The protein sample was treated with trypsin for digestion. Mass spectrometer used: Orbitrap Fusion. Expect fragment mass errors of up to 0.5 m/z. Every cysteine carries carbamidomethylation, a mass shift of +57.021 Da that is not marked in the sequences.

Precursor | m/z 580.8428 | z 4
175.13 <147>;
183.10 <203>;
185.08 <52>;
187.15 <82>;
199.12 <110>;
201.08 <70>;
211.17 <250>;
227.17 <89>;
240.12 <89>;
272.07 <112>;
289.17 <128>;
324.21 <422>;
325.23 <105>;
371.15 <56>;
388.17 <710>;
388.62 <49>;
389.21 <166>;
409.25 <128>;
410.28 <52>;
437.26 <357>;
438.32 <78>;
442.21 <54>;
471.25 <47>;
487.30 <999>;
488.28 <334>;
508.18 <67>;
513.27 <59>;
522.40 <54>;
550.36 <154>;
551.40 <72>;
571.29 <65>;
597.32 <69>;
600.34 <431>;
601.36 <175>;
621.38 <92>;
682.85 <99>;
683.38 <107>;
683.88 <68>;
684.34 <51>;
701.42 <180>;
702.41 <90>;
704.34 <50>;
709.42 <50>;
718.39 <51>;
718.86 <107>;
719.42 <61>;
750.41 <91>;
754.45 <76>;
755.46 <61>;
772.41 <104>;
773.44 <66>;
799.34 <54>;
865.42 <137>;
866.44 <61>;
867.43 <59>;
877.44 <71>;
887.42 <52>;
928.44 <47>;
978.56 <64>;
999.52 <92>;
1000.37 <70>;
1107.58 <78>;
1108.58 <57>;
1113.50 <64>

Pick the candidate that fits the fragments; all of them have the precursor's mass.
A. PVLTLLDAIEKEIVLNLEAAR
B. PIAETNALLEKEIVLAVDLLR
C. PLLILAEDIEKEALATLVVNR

Choice C, PLLILAEDIEKEALATLVVNR.

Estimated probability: 0.99
Annotation:
| m/z | ion |
|---|---|
| 175.13 | y1 |
| 183.10 | a2 |
| 211.17 | b2 |
| 272.07 | y2-NH3 |
| 289.17 | y2 |
| 324.21 | b3 |
| 371.15 | y3-NH3 |
| 388.17 | y3 |
| 409.25 | a4 |
| 437.26 | b4 |
| 438.32 | b4+i |
| 487.30 | y4 |
| 488.28 | y4+i |
| 522.40 | a5 |
| 550.36 | b5 |
| 551.40 | b5+i |
| 600.34 | y5 |
| 601.36 | y5+i |
| 621.38 | b6 |
| 682.85 | b12²⁺ |
| 701.42 | y6 |
| 702.41 | y6+i |
| 709.42 | b13-H2O²⁺ |
| 718.86 | b13²⁺ |
| 719.42 | y13-H2O²⁺ |
| 750.41 | b7 |
| 754.45 | y7-H2O |
| 772.41 | y7 |
| 773.44 | y7+i |
| 865.42 | b8 |
| 866.44 | b8+i |
| 978.56 | b9 |
| 999.52 | y18²⁺ |
| 1107.58 | b10 |
| 1108.58 | b10+i |